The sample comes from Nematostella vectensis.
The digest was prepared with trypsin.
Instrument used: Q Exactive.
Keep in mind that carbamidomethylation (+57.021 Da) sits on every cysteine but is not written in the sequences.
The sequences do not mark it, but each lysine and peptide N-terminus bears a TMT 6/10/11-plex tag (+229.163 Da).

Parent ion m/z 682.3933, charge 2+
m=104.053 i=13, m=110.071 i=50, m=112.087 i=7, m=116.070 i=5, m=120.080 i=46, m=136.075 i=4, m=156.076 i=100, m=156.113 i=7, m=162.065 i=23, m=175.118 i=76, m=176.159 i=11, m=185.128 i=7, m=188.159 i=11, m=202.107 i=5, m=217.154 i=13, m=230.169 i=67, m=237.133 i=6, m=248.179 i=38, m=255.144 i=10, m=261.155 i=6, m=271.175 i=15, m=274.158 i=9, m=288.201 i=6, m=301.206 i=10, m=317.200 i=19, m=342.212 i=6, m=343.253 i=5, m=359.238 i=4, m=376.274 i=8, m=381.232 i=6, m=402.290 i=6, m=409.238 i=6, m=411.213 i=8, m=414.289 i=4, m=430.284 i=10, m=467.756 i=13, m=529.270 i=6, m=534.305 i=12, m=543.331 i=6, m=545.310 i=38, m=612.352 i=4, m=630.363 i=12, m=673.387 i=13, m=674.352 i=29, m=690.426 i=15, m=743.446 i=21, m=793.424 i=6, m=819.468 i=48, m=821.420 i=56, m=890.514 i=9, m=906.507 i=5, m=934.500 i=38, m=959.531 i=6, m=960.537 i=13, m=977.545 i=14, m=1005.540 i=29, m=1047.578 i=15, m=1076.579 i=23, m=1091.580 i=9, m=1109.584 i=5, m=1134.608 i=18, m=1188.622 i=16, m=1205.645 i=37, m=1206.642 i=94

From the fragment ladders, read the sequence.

Precursor m/z 682.3933, charge 2+, neutral mass 1362.772 Da.

y ladder, starting at 19.018 for water plus a proton, read from the C-terminus:
y1 175.118: +156.100 = R
y2 288.201: +113.083 = L/I
y3 359.238: +71.037 = A
y? 690.426: +331.188 = residues not identified by this step
y? 819.468: +129.042 = E
y? 1047.578: +228.110 = a gap that may be D + L/I, or E + V, or M + P (this step gives no order)
Remaining mass between the last y ion and MH+: 316.20 = S with the terminal +229.16

b ladder from the N-terminus, baseline proton = 1.007:
b1 317.200: +316.193 = S with the terminal +229.16
b2 430.284: +113.084 = L/I
b3 545.310: +115.026 = D
b4 674.352: +129.042 = E
b5 821.420: +147.068 = F
b6 934.500: +113.080 = L/I
b7 1005.540: +71.040 = A
b8 1076.579: +71.039 = A
Delta (MH+ - H2O - last b): 269.19 = a gap that may be L/I + R (this step gives no order)

The matched peptide reads SIDEFLAALR and has a calculated mass of 1362.771 Da. Note that the steps do not separate L from I.

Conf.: 99%
Peak annotations: y(1) (175.118), y(2) (288.201), y(3) (359.238), y(6) (690.426), y(7) (819.468), y(8)^2 (467.756), y(9) (1047.578), b(1) (317.200), b(2) (430.284), b(3) (545.310), b(4) (674.352), b(5) (821.420), b(6) (934.500), b(7) (1005.540), b(8) (1076.579), y(2)-NH3 (271.175), y(3)-NH3 (342.212), a(2) (402.290), a(5) (793.424), a(6) (906.507), a(7) (977.545), p-H2O^2 (673.387), int. LA (185.128), imm. R-NH3 (112.087), imm. F (120.080), intact tag (230.169)